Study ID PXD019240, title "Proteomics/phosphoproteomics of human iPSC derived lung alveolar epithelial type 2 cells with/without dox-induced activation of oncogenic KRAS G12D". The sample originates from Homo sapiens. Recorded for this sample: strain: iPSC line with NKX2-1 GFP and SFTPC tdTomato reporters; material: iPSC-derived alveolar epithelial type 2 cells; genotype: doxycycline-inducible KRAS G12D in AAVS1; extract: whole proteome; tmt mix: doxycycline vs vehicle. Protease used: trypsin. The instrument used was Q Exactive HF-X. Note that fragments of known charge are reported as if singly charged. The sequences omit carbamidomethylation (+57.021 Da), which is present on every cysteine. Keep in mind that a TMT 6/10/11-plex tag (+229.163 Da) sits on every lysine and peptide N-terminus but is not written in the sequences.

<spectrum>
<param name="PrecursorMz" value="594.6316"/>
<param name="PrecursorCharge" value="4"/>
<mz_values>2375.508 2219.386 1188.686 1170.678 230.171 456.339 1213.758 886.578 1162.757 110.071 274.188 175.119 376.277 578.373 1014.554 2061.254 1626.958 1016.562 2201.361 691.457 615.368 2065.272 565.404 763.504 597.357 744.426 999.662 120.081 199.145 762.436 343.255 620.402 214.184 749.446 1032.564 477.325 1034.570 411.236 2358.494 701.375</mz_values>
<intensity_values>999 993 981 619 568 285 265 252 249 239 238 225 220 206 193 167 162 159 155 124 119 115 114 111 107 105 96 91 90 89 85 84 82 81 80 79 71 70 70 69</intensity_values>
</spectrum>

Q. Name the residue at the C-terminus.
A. Lysine (K)

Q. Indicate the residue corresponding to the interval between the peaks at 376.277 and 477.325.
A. The separation is 101.048, consistent with threonine (T) at residue mass 101.048.

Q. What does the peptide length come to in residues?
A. Peptide length = 13 residues.

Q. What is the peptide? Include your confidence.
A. GKLELVDNKITTK - firm

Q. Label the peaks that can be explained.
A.
* 2375.508 = p
* 230.171 = whole tag
* 1213.758 = b7
* 886.578 = b4
* 1162.757 = y6
* 376.277 = y1
* 578.373 = y3
* 691.457 = y4
* 999.662 = b5
* 477.325 = y2

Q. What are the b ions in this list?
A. b4, b5 and b7.